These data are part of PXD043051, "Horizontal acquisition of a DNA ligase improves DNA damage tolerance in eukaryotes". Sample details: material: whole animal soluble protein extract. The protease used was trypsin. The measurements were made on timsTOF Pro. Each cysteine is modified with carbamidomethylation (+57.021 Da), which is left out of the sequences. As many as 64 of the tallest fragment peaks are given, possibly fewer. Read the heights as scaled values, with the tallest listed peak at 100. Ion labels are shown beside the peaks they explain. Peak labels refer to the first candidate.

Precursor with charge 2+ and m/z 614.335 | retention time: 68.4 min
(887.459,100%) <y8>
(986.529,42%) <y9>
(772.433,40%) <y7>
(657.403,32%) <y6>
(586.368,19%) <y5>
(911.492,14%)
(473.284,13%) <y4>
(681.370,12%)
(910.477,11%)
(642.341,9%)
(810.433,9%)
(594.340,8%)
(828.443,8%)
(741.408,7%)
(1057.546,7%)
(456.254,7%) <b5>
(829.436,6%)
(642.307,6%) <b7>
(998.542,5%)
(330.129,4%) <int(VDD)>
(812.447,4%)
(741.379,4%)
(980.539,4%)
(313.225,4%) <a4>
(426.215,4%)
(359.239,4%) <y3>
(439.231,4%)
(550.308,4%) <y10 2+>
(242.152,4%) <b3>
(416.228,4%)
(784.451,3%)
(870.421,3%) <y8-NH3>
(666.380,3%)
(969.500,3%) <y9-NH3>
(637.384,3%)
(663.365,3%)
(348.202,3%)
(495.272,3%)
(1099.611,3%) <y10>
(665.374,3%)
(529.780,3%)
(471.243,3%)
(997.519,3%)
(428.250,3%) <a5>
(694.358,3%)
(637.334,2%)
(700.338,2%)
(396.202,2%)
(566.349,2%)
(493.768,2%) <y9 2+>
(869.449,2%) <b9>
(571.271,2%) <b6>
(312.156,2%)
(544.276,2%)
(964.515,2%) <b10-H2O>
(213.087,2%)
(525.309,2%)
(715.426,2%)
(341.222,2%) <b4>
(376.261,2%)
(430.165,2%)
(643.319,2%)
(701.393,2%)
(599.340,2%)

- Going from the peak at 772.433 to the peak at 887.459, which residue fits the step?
  Gap 115.026: aspartate (D), residue mass 115.027.

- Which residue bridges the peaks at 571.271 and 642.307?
  A difference of 71.036 is observed; it matches alanine (A), residue mass 71.037.

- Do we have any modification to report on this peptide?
  No modification to report.

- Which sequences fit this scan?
  AGLVDDALNLAR
Posterior probability: 99%